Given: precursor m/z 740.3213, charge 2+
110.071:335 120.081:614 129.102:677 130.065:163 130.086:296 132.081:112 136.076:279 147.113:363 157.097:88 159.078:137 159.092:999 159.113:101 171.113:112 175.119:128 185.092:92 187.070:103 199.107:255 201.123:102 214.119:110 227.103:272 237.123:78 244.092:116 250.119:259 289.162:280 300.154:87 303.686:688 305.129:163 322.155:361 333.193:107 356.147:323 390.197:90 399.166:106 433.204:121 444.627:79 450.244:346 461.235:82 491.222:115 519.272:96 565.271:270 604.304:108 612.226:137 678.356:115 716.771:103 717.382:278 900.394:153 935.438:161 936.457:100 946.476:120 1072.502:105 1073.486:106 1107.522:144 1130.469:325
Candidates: {"WYTEHEDWWK": "99%"}
Explained intensity: 33%
Bond coverage: 4 of 9
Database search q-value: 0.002
Protein: dTDP-glucose 4,6-dehydratase (rmlB, P95780)
Protein positions: 321-330
Observed mass: 1478.628 Da
Fragment annotation: 159.092 (imm(W)); 129.102 (y1-H2O); 147.113 (y1); 322.155 (a2); 110.071 (imm(H)); 130.086 (y1-NH3); 136.076 (imm(Y)); 900.394 (y6); 333.193 (y2); 519.272 (y3)
Probably co-isolated: LAINEAGISPEEVNYVNAHGTSTQANEK, charge 4, m/z 739.86; its peaks: 390.197 (y3); 461.235 (y4); 935.438 (y9); 1072.502 (y10)

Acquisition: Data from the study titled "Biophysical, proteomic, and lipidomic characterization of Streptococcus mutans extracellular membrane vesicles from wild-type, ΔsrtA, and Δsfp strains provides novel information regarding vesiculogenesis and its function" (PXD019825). Species: Streptococcus mutans serotype C. Sample conditions: material: cytoplasmic membrane; medium: Terleckyj defined medium; genotype: wild type. Proteins were cut into peptides with trypsin. Run on Q Exactive HF.